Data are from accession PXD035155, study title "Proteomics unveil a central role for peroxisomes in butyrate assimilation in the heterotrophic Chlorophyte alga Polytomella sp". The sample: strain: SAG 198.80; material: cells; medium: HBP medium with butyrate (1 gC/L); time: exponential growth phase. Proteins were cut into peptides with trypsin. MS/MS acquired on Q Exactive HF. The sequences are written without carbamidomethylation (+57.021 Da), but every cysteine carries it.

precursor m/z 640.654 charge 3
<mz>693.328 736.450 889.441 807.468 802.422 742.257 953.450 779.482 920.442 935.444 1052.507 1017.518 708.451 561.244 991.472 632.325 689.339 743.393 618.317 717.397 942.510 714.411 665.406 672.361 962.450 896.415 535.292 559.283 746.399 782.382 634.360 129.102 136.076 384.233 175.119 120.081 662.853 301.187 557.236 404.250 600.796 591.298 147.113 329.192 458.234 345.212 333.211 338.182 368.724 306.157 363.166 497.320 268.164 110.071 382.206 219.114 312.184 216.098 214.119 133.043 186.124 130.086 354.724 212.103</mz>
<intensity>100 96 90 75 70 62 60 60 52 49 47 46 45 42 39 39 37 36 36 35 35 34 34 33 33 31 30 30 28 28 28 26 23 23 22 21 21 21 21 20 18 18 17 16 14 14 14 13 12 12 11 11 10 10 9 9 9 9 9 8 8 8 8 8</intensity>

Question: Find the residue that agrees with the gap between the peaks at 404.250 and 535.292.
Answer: The peaks are 131.042 apart, matching methionine (M) with residue mass 131.040.

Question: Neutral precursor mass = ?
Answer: (m/z − 1.00728) × 3 = 1918.940 Da.

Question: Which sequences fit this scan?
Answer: LNRLPAAACGDM(+15.99)VMASVK (confident)

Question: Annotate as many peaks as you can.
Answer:
  147.113 y1
  333.211 y3
  404.250 y4
  535.292 y5
  634.360 y6
  896.415 y8
  953.450 y9
  557.236 y10^2
  384.233 b3
  497.320 b4
  665.406 b6
  736.450 b7
  368.724 b7^2
  807.468 b8
  693.328 b13^2
  129.102 y1-H2O
  130.086 y1-NH3
  717.397 y7-CH4SO
  889.441 y9-CH4SO
  935.444 y9-H2O
  708.451 a7
  779.482 a8
  214.119 int(AAA)
  133.043 C(cam) immonium

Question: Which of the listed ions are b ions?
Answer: b3, b4, b6, b7, b8 and b13.

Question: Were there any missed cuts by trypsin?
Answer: Total missed: 1 (after R3).